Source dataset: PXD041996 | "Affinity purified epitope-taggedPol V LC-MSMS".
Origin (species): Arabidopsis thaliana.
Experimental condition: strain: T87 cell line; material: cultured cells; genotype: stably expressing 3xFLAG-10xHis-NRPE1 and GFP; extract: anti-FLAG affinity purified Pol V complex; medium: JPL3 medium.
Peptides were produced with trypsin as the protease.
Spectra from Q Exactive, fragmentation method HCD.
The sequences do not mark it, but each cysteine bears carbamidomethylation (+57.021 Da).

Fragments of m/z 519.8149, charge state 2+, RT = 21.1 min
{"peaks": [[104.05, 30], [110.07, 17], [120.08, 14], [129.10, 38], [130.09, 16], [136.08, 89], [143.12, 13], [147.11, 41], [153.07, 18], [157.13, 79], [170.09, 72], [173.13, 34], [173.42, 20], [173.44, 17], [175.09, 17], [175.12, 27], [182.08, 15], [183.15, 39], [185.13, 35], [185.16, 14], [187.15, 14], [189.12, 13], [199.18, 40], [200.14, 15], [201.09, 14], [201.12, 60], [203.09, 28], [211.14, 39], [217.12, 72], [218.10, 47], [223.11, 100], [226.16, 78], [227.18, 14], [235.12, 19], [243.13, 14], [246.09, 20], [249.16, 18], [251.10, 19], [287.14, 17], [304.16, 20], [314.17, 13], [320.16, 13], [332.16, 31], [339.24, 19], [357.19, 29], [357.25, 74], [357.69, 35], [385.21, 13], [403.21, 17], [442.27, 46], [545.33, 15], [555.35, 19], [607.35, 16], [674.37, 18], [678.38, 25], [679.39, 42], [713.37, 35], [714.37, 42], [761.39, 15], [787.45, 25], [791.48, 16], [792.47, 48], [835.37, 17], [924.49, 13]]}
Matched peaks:
* 157.13 = a(2)
* 217.12 = y(2)
* 442.27 = y(4)
* 185.13 = b(2)
* 555.35 = y(5)
* 385.21 = b(4)
* 314.17 = b(3)
Sequences that fit:
1. AIEAVLPKPT (probable, 85%)
Chemical formula: C48H83N11O14; Calculated mass: 1037.6121 Da; Precursor error: +3.0 ppm; Bond coverage: 6 of 9; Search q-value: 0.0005; Source protein: Chaperone protein dnaJ 2 (ATJ2, P42825); Taxon: Arabidopsis thaliana; Neutral mass: 1037.615 Da; Specificity: one end was not made by the enzyme